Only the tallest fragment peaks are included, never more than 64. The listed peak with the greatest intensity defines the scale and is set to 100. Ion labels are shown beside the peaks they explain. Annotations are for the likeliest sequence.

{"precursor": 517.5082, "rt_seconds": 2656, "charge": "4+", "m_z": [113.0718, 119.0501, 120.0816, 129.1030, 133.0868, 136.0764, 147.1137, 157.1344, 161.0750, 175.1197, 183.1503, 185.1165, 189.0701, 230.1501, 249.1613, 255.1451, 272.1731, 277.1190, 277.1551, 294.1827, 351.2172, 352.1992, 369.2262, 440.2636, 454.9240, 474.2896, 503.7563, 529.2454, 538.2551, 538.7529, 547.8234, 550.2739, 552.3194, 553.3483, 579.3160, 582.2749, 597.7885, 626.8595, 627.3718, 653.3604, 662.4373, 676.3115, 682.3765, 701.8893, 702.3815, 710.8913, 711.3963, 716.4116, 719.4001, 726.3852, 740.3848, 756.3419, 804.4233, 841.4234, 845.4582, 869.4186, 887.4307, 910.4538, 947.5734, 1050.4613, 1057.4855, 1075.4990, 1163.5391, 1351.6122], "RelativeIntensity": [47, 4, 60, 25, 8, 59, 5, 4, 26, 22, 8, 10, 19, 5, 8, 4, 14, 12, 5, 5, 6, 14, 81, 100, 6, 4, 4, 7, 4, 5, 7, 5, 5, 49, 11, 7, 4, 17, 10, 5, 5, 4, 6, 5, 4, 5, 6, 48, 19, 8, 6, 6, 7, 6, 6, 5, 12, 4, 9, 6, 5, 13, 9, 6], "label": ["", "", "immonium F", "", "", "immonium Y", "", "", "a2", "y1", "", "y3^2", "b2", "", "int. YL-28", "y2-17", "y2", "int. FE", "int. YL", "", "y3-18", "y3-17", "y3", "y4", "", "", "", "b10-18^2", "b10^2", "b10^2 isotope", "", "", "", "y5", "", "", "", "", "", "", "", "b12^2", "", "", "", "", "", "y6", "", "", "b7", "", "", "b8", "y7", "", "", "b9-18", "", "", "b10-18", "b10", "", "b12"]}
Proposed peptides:
- GMLSTHLTSM[+15.9949]FEYLAPPR [firm]
Modifications: oxidation on M10; Chemical formula: C92H143N23O27S2; Intensity explained: 66%; Bond coverage: 11 of 17; Protein: Cyclin-dependent kinase 9 (CDK9, P50750); Residues: 326-343; Protein's organism: Homo sapiens; Precursor neutral mass: 2066.004 Da; Stretches of unproven order: G1-M2, L3-L7, S9-M10

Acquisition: The sample was obtained from Homo sapiens. Proteins were digested with trypsin. Note that fragmentation was by HCD.